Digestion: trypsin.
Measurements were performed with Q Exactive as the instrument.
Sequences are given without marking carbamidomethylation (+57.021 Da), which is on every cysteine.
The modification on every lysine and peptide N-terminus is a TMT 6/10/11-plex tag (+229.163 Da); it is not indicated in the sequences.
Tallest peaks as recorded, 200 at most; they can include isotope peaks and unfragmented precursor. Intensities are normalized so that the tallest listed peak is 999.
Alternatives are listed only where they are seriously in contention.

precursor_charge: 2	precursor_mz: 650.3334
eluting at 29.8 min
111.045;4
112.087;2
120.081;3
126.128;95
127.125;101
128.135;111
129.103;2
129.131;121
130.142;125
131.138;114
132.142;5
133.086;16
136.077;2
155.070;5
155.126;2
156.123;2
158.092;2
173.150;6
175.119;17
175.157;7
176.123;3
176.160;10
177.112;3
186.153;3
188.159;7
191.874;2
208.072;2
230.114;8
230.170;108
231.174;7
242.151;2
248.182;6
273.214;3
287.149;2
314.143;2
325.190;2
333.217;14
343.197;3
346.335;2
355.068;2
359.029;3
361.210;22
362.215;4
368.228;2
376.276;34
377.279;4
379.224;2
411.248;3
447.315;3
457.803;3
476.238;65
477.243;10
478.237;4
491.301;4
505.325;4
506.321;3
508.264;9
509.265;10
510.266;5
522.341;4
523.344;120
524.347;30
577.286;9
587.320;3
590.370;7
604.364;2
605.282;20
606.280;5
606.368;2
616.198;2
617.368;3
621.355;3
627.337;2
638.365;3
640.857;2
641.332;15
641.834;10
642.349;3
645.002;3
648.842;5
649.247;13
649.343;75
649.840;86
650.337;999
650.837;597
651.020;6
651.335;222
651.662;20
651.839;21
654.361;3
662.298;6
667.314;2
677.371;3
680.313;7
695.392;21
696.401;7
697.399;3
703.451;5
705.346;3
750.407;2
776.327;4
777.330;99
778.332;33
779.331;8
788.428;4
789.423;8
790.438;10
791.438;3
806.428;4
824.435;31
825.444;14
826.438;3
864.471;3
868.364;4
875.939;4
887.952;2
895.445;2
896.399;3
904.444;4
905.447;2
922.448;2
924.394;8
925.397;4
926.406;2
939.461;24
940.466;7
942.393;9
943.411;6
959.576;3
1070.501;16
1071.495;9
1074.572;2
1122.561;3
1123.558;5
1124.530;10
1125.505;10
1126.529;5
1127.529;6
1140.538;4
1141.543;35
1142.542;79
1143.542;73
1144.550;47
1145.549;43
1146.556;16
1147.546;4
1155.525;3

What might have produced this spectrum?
{"MDEGN[Deamidated]FK": "99%"}

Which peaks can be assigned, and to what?
120.081 -> imm. F, 126.128 -> reporter ion, 127.125 -> reporter ion, 128.135 -> reporter ion, 129.131 -> reporter ion, 130.142 -> reporter ion, 131.138 -> reporter ion, 132.142 -> reporter ion isotope, 230.170 -> intact tag, 231.174 -> intact tag isotope, 333.217 -> a1, 361.210 -> b1, 362.215 -> b1 isotope, 376.276 -> y1, 377.279 -> y1 isotope, 476.238 -> b2, 477.243 -> b2 isotope, 506.321 -> y2-NH3, 523.344 -> y2, 524.347 -> y2 isotope, 577.286 -> a3, 605.282 -> b3, 606.280 -> b3 isotope, 638.365 -> y3, 641.332 -> parent-H2O^2, 641.834 -> parent-H2O^2 isotope, 650.337 -> parent^2, 650.837 -> parent^2 isotope, 651.335 -> parent^2 2nd isotope, 651.839 -> parent^2 3rd isotope, 662.298 -> b4, 695.392 -> y4, 696.401 -> y4 isotope, 697.399 -> y4 2nd isotope, 777.330 -> b5, 778.332 -> b5 isotope, 779.331 -> b5 2nd isotope, 806.428 -> y5-H2O, 824.435 -> y5, 825.444 -> y5 isotope, 896.399 -> a6, 924.394 -> b6, 925.397 -> b6 isotope, 926.406 -> b6 2nd isotope, 939.461 -> y6, 940.466 -> y6 isotope

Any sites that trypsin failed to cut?
Missed cleavages: none.

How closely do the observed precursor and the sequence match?
Computed m/z 650.3364, giving -4.6 ppm error.